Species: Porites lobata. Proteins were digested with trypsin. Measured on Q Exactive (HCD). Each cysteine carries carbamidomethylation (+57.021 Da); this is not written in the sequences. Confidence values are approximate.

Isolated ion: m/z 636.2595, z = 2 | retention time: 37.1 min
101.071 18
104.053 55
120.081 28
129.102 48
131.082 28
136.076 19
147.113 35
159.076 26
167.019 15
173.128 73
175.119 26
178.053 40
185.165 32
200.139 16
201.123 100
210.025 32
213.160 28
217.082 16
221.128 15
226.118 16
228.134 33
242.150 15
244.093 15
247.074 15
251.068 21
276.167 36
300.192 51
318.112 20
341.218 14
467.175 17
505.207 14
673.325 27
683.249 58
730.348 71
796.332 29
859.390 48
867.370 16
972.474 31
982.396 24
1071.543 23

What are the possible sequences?
SAMDAISECCK
Chance of being right: 99%

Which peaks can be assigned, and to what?
147.113: y(1); 467.175: y(3); 683.249: y(5); 796.332: y(6); 867.370: y(7); 982.396: y(8); 159.076: b(2); 129.102: y(1)-H2O; 131.082: a(2); 318.112: int AMD; 104.053: immonium M

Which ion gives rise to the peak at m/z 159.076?
That's b(2) at m/z 159.076, in other words the first 2 residues (SA), charge 1+.